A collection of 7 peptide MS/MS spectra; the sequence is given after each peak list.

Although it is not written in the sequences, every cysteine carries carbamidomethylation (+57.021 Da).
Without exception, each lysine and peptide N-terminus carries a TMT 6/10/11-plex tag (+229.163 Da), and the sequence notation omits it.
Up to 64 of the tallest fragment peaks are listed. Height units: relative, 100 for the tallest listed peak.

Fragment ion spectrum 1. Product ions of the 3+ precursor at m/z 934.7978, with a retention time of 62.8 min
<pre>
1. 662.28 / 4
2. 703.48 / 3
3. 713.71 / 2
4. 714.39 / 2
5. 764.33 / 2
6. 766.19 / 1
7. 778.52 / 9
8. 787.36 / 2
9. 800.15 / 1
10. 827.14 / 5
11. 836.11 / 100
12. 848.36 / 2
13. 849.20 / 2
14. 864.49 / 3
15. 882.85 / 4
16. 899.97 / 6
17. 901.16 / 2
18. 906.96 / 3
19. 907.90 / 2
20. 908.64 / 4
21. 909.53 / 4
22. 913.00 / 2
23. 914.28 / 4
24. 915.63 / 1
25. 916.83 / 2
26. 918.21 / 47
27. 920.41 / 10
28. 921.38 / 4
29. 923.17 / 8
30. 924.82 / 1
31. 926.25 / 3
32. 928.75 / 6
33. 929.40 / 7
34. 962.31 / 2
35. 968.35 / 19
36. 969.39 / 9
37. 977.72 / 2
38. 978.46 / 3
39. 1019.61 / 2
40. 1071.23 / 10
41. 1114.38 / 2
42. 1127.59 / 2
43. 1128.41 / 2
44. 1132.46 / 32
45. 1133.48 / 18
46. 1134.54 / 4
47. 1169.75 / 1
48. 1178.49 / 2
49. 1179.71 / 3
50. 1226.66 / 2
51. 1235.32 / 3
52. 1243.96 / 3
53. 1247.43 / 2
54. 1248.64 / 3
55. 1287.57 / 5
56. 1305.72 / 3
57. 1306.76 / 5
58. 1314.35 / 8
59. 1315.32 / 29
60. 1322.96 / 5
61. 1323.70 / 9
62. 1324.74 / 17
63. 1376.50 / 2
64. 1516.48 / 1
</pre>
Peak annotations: 662.28 -> y6, 848.36 -> y8 +GE, 962.31 -> y9 +N, 1132.46 -> y11 +GI, 918.21 -> y15^2, 1179.71 -> y20^2, 968.35 -> b7, 778.52 -> b10^2 +TKE, 836.11 -> b11^2 +N[Deamidated], 864.49 -> b12^2 +G, 1071.23 -> b16^2, 1127.59 -> b17^2 +L, 1314.35 -> b21^2, 969.39 -> b7 iso1, 1133.48 -> y11 iso1
Top candidate: SQGTYSDTKEN[Deamidated]GINGELTSADR - 98%
Modified residues: deamidation on N11; Elemental formula: C110[13C]8H190N30[15N]2O46; Monoisotopic mass: 2801.3721 Da; Matched intensity: 58%; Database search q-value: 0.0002; Species: Mus musculus; Observed mass: 2801.372 Da; Residues whose order the peaks leave open: S1-Q2, G3-D7, T8-E10, G15-E16, T18-D21

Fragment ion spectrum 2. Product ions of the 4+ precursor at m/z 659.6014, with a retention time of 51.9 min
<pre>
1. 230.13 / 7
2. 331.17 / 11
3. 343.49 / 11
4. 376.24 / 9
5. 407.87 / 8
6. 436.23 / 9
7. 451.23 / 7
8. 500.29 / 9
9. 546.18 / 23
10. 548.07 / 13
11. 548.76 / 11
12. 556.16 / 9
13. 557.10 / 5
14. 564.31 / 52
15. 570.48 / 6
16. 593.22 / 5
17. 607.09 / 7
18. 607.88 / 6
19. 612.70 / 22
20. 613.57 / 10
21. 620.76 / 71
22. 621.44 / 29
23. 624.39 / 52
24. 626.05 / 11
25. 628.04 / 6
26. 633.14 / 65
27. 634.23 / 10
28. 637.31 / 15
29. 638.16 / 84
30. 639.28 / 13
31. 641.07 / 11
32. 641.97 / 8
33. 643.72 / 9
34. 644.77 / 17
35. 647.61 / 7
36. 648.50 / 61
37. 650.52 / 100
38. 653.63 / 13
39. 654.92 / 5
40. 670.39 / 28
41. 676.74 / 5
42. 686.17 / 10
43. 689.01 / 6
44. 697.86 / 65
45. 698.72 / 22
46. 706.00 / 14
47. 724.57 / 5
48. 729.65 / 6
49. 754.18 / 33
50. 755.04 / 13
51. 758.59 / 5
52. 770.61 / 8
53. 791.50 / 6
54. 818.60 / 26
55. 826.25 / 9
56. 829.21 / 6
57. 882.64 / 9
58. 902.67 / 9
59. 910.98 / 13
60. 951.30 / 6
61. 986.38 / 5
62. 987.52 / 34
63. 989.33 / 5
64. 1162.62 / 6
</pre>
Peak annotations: 451.23 -> y9^2, 548.76 -> y11^2 +GH, 612.70 -> y12^2 +E, 648.50 -> y13^2 +A, 697.86 -> y14^2 +V, 754.18 -> y15^2 +L, 818.60 -> y16^2 +Q, 546.18 -> y16^3, 882.64 -> y17^2 +Q, 910.98 -> y18^2 +G, 650.52 -> y19^3 +Q, 564.31 -> b8^2, 706.00 -> b11^2 +LVA, 770.61 -> b12^2 +E, 689.01 -> y14-H2O^2, 654.92 -> precursor-H2O^4
Top candidate: LTLEQGQQLVAEGHPGANQASTR as its M+1 isotope - 99%
Modified residues: only the fixed ones; Elemental formula: C108[13C]4H185N34[15N]O38; Monoisotopic mass: 2633.3724 Da; Matched intensity: 38%; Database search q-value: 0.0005; Species: Mus musculus; Observed mass: 2634.376 Da (M+1 peak); Residues whose order the peaks leave open: L1-E4, G13-H14, P15-R23

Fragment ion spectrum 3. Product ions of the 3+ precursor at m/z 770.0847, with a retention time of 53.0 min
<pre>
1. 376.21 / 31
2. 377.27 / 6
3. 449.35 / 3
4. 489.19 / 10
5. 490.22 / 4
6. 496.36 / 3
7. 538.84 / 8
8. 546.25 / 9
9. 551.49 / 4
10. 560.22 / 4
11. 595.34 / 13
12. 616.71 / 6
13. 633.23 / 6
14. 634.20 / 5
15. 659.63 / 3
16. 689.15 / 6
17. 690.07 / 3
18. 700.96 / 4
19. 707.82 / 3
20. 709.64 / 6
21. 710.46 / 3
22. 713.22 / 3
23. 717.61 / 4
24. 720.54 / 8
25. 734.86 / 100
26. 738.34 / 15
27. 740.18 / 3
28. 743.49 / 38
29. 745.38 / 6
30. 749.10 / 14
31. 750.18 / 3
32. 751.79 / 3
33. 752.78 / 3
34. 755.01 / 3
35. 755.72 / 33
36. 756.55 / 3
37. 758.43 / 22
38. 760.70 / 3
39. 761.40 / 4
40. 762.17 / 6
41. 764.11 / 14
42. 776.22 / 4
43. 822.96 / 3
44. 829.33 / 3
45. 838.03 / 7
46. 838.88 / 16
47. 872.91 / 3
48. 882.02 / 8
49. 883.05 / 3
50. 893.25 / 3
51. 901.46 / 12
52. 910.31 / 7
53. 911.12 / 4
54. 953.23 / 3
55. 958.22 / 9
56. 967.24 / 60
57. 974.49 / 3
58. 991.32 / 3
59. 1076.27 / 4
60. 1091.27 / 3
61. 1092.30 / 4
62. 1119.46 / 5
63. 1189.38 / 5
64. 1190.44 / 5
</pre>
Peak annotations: 376.21 -> y1 +K, 546.25 -> y3 +GI, 633.23 -> y4 +S, 1119.46 -> y8, 616.71 -> y9^2 +I, 776.22 -> b6, 595.34 -> b11^2, 838.88 -> b15^2, 882.02 -> b16^2 +S, 967.24 -> b18^2 +GI, 489.19 -> y2 or b3, 901.46 -> b17-H2O^2 or y16-H2O^2, 764.11 -> precursor-H2O^3, 377.27 -> y1 iso1
Top candidate: SATSLSN[Deamidated]GGAIQTQESGIK - 90%
Modified residues: deamidation on N7; Elemental formula: C91[13C]8H168N24[15N]2O36; Monoisotopic mass: 2307.2324 Da; Matched intensity: 33%; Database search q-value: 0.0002; Species: Mus musculus; Observed mass: 2307.232 Da; Residues whose order the peaks leave open: S1-S6, N7-A10, Q12-E15, G17-I18

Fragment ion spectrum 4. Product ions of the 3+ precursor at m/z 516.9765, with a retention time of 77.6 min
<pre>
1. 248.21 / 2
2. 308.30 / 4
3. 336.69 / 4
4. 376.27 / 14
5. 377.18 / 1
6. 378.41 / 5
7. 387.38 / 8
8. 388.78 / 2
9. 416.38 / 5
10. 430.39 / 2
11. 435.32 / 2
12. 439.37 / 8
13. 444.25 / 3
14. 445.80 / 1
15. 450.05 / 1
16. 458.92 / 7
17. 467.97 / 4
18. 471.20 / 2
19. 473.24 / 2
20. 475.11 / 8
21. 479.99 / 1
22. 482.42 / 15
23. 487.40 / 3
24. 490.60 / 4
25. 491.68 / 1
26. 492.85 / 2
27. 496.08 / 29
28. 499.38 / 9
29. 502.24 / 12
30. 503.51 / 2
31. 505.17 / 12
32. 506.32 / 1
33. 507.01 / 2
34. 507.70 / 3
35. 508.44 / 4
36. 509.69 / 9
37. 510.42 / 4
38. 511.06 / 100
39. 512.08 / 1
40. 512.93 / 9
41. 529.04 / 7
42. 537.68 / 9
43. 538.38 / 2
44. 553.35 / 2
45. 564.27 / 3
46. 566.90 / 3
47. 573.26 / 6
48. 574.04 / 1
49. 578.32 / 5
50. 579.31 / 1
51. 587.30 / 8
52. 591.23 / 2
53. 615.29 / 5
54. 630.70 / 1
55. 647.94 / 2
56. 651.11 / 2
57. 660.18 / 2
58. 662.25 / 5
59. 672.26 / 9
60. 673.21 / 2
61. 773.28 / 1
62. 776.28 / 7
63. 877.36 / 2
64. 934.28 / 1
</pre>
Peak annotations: 376.27 -> y1 +K, 475.11 -> y2 +V, 615.29 -> y4 +GT[Dehydrated], 672.26 -> y5 +G, 336.69 -> y5^2, 387.38 -> y6^2 +T, 591.23 -> b3 +TLF, 662.25 -> b4 +A, 776.28 -> b5 +N, 388.78 -> b5^2, 877.36 -> b6 +T, 496.08 -> b8^2 +GG, 537.68 -> b9^2 +T[Dehydrated], 587.30 -> b10^2 +V, 573.26 -> b3-H2O, 511.06 -> precursor-H2O^3, 377.18 -> y1 iso1, 673.21 -> y5 iso1
Top candidate: TLFANTGGT[Dehydrated]VK - 85%; alternatively none of these - 15%
Modified residues: dehydration on T9; Elemental formula: C65[13C]8H119N15[15N]2O19; Monoisotopic mass: 1547.9077 Da; Matched intensity: 56%; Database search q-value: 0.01; Species: Mus musculus; Observed mass: 1547.908 Da; Residues whose order the peaks leave open: T1-F3

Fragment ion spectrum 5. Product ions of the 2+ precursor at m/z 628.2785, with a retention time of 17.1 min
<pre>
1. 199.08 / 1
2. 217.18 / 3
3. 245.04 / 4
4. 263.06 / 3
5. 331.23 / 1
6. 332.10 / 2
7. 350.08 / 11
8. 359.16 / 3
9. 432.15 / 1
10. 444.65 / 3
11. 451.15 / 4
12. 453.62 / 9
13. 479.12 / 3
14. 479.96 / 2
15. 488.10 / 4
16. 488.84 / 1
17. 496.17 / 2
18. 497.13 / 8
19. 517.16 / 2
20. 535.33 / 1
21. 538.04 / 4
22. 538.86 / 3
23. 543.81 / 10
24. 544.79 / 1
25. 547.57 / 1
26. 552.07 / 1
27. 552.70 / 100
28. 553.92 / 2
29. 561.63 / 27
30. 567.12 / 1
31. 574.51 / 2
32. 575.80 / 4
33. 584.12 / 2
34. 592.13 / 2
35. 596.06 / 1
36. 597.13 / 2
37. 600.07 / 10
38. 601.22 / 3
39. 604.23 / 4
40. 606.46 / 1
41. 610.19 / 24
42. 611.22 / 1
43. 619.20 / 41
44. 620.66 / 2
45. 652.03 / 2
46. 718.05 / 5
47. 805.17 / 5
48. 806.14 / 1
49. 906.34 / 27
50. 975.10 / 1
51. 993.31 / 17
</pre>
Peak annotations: 263.06 -> y2 +ED, 350.08 -> y3 +S, 451.15 -> y4 +T, 538.04 -> y5 +S, 652.03 -> y6 +N, 359.16 -> b1 +E, 517.16 -> b3 +GT, 604.23 -> b4 +S, 805.17 -> b6 +NS, 906.34 -> b7 +T, 993.31 -> b8 +S, 245.04 -> y2-H2O, 619.20 -> precursor-H2O^2, 806.14 -> b6 iso1
Top candidate: EGTSNSTSED - 99%
Modified residues: only the fixed ones; Elemental formula: C45[13C]4H79N12[15N]O25; Monoisotopic mass: 1254.5415 Da; Matched intensity: 34%; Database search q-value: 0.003; Observed mass: 1254.542 Da; Residues whose order the peaks leave open: G2-T3, E9-D10

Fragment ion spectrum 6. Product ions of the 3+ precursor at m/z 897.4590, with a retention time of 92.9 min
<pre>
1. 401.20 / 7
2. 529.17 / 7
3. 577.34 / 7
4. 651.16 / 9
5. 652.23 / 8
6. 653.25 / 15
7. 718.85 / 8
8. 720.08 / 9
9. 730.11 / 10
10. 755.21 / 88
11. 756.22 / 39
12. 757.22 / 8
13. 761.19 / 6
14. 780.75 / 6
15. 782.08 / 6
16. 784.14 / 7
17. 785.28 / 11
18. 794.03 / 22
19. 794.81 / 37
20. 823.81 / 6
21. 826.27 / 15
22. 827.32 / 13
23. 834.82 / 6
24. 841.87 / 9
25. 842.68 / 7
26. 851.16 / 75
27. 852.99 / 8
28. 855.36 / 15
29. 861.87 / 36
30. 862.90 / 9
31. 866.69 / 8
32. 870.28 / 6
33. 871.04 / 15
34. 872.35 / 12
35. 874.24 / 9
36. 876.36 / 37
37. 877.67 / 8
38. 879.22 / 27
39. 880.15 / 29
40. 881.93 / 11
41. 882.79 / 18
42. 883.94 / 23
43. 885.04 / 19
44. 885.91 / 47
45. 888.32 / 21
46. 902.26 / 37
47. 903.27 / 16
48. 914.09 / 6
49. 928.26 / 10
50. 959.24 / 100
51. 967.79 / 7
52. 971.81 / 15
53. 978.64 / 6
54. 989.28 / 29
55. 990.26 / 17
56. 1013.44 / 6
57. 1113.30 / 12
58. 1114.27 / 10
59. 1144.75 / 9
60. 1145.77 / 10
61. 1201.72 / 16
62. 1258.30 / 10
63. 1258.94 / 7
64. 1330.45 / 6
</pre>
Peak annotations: 401.20 -> y3 +LIR, 529.17 -> y5 +GA, 755.21 -> y7 +PE, 902.26 -> y8 +F, 989.28 -> y9 +S, 852.99 -> y15^2, 1013.44 -> y18^2 +YTG, 577.34 -> b3 +ALY, 928.26 -> b6 +SYT, 1113.30 -> b8 +GQ, 730.11 -> b11^2 +SEE, 794.81 -> b12^2 +E, 851.16 -> b13^2 +L, 967.79 -> b15^2 +SF, 1144.75 -> b19^2, 1201.72 -> b20^2 +L, 1258.30 -> b21^2 +I, 872.35 -> y16-H2O^2, 785.28 -> b12-H2O^2, 841.87 -> b13-H2O^2, 756.22 -> y7 iso1, 903.27 -> y8 iso1, 990.26 -> y9 iso1, 1114.27 -> b8 iso1
Top candidate: ALYSYTGQSEEELSFPEGALIR as its M+1 isotope - 99%
Modified residues: only the fixed ones; Elemental formula: C118[13C]4H186N27[15N]O40; Monoisotopic mass: 2688.3486 Da; Matched intensity: 43%; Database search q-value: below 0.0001; Species: Mus musculus; Observed mass: 2689.355 Da (M+1 peak); Residues whose order the peaks leave open: A1-Y3, Y5-T6, S9-E11, P16-E17, G18-A19

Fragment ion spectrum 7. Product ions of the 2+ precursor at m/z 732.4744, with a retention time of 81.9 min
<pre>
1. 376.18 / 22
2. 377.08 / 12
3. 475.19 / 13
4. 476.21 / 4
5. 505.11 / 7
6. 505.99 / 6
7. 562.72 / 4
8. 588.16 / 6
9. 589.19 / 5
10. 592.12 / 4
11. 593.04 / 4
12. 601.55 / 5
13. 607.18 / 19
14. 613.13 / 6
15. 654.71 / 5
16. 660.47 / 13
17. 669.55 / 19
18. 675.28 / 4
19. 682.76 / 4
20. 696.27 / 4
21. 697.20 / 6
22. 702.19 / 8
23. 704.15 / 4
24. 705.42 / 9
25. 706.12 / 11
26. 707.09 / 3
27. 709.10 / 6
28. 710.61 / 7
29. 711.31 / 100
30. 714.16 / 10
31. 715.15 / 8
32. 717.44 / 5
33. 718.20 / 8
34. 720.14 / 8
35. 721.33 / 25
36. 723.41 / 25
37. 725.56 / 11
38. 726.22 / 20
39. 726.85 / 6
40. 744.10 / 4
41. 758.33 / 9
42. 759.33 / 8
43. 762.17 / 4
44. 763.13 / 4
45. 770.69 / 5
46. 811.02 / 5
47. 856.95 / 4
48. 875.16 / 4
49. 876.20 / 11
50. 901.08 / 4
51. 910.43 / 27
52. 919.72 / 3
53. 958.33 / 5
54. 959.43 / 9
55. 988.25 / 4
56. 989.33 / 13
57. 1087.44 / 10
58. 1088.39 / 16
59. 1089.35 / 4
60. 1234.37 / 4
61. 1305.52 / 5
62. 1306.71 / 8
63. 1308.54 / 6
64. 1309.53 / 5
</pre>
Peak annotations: 376.18 -> y1 +K, 475.19 -> y2 +V, 588.16 -> y3 +I, 758.33 -> y5 +GL, 505.11 -> b2 +FQ, 592.12 -> b3 +S, 705.42 -> b4 +L, 762.17 -> b5 +G, 1087.44 -> b8 +LIV, 476.21 -> y2 iso1
Top candidate: FQSLGLIVK as its M+1 isotope - 99%
Modified residues: only the fixed ones; Elemental formula: C64[13C]8H121N13[15N]2O16; Monoisotopic mass: 1461.9325 Da; Matched intensity: 14%; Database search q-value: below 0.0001; Species: Mus musculus; Observed mass: 1462.934 Da (M+1 peak); Residues whose order the peaks leave open: F1-Q2

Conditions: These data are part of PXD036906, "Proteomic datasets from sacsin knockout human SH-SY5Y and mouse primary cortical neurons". Sampled organism(s): Mus musculus. The protease used was trypsin. Which fragmentation method? CID. Fragment m/z values are accurate only to about 0.5.